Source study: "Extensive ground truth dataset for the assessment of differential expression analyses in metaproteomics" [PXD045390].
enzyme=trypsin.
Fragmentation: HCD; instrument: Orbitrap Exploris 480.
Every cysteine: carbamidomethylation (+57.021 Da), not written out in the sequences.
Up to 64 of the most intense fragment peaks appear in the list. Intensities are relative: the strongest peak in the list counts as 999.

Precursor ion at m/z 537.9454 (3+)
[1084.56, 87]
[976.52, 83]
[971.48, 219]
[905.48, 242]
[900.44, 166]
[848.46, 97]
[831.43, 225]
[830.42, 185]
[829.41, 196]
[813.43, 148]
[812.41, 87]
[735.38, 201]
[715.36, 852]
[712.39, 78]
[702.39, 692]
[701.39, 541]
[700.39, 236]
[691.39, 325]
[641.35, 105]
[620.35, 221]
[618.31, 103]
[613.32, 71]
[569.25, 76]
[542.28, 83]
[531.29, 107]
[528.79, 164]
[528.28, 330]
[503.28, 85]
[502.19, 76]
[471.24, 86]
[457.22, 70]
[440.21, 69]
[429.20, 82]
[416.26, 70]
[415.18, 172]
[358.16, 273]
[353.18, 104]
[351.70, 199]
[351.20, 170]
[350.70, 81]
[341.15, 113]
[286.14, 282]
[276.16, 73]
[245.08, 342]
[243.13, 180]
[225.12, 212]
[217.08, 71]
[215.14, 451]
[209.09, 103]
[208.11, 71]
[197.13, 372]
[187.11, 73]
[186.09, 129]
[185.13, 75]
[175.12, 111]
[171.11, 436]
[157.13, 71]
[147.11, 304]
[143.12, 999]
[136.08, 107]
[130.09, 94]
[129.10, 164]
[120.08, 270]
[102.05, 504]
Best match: AVDEIIAANPDQVEK
Posterior probability: 99%
Modifications: none | Formula: C69H114N18O26 | Precursor error: -0.5 ppm | Intensity explained: 41% | Observed mass: 1610.814 Da | Order taken from the database: A1-V2, Q12-V13
Peak labels: 147.11 [y1], 276.16 [y2], 503.28 [y4], 618.31 [y5], 715.36 [y6], 829.41 [y7], 900.44 [y8], 971.48 [y9], 1084.56 [y10], 171.11 [b2], 286.14 [b3], 415.18 [b4], 641.35 [b6], 712.39 [b7], 129.10 [y1-H2O], 130.09 [y1-NH3], 976.52 [b10-H2O], 143.12 [a2], 341.15 [internal PDQ], 440.21 [internal PDQV], 471.24 [internal DEII], 569.25 [internal PDQVE], 102.05 [Imm-E]